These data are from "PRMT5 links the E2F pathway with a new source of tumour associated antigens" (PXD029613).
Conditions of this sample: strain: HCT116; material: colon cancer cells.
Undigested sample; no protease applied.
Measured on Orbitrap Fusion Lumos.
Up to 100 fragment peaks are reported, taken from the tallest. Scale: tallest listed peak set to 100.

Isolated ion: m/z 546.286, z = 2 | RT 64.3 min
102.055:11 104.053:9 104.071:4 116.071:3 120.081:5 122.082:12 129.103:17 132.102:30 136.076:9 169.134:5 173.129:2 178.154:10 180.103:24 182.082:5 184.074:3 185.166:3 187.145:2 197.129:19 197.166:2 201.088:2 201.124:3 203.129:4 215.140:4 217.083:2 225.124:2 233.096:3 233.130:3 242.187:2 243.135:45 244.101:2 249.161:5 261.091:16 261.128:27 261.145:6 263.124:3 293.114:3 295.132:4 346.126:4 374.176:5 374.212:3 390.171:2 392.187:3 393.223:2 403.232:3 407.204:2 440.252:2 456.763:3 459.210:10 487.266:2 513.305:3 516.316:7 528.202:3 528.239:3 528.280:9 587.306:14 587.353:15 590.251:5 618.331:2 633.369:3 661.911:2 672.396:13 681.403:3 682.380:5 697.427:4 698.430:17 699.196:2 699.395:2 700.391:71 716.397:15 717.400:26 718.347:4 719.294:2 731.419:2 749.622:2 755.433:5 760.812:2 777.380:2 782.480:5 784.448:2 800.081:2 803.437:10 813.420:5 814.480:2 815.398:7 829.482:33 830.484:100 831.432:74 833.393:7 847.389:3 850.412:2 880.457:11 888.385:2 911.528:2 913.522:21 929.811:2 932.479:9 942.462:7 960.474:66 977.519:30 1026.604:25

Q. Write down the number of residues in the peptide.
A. A total of 9 residues.

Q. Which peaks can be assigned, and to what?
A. 132.10 [y1+] | 261.15 [y2+] | 392.19 [y3+] | 242.19 [b2+] | 587.31 [b5+] | 700.39 [b6+] | 831.43 [b7+] | 960.47 [b8+] | 243.14 [y2-H2O+] | 374.18 [y3-H2O+] | 440.25 [b4-H2O+] | 682.38 [b6-H2O+] | 813.42 [b7-H2O+] | 942.46 [b8-H2O+] | 672.40 [a6+] | 803.44 [a7+] | 932.48 [a8+] | 346.13 [int(SEE)] | 459.21 [int(LSEE)] | 102.06 [imm E] | 104.05 [imm M]

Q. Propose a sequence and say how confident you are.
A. KLSEEIMEI, 95%
Likely also present: IM[Oxidation]LEALERV [z=2] - 261.13 [b2+] | 374.21 [b3+] | 403.23 [y3+] | 516.32 [y4+] | 587.35 [y5+] | 716.40 [y6+] | 829.48 [y7+]